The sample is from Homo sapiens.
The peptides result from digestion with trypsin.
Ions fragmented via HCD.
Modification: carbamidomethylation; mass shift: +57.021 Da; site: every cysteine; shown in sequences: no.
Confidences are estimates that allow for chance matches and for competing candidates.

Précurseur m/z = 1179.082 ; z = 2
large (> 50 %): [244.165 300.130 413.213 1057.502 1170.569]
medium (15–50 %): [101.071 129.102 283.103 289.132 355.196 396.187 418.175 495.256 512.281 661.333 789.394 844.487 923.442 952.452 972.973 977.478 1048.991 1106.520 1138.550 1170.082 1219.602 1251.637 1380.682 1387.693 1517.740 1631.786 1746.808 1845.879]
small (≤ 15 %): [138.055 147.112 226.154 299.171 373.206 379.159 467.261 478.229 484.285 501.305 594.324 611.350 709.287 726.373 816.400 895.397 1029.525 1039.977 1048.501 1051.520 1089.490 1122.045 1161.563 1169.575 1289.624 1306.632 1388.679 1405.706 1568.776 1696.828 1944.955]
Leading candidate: NGQLVVDNHEISVYQCKEPK
Assignment confidence: 0.99
Competing matches: none
Modified residues: only the fixed ones | Molecular formula: C101H161N29O34S | Theoretical neutral mass: 2356.1481 Da | Share of listed intensity explained: 91% | Protein's organism: Homo sapiens
Fragment ions: 101.071 immonium Q, 129.102 y1-H2O, 147.112 y1, 226.154 y2-H2O, 244.165 y2, 283.103 b3-NH3, 289.132 internal CK, 299.171 internal GQL, 300.130 b3, 355.196 y3-H2O, 373.206 y3, 396.187 b4-NH3, 413.213 b4, 418.175 internal CKE, 478.229 internal SVYQ, 484.285 a5, 495.256 b5-NH3, 501.305 y4, 512.281 b5, 594.324 b6-NH3, 611.350 b6, 661.333 y5, 726.373 b7, 789.394 y6, 816.400 y13++, 923.442 y15++, 952.452 y7, 972.973 y16++, 977.478 b9, 1029.525 y17++, 1048.501 b18-H2O++, 1048.991 b18-NH3++, 1051.520 y8, 1057.502 b18++, 1089.490 b10-NH3, 1106.520 b10, 1122.045 y19++, 1138.550 y9, 1170.082 precursor-H2O++, 1170.569 precursor-NH3++, 1219.602 b11, 1251.637 y10, 1289.624 b12-NH3, 1306.632 b12, 1380.682 y11, 1387.693 b13-H2O, 1388.679 b13-NH3, 1405.706 b13, 1517.740 y12, 1568.776 b14, 1631.786 y13, 1696.828 b15, 1746.808 y14, 1845.879 y15, 1944.955 y16